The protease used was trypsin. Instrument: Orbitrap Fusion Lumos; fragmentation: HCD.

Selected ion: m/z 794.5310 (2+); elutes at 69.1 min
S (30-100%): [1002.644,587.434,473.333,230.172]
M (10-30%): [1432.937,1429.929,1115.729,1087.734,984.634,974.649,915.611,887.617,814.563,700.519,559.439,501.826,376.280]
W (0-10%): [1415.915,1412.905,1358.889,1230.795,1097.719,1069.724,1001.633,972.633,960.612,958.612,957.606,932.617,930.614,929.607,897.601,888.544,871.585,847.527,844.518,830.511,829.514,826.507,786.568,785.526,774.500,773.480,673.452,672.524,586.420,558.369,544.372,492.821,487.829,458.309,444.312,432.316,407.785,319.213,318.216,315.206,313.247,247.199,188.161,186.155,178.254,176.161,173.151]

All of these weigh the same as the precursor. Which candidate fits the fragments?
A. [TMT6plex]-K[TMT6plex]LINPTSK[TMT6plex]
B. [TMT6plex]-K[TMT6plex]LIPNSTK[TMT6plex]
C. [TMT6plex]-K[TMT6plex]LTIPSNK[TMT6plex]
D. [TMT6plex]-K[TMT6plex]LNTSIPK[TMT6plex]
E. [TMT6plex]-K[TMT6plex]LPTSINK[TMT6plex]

D
The b and y ions that match come to 5 for A, 5 for B, 5 for C, 16 for D and 5 for E.

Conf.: high
Fragment annotation:
whole tag: 230.17
y1: 376.28
b4(2+): 458.31
y2: 473.33
b5-18(2+): 492.82
b5(2+): 501.83
b6(2+): 558.37
a1: 559.44
y3: 586.42
b1: 587.43
a2: 672.52
y4: 673.45
b2: 700.52
y5: 774.50
parent-18(2+): 785.53
a3: 786.57
b3: 814.56
a4: 887.62
y6: 888.54
b4-18: 897.60
b4: 915.61
a5: 974.65
b5-18: 984.63
y7: 1001.63
b5: 1002.64
a6: 1087.73
b6-18: 1097.72
b6: 1115.73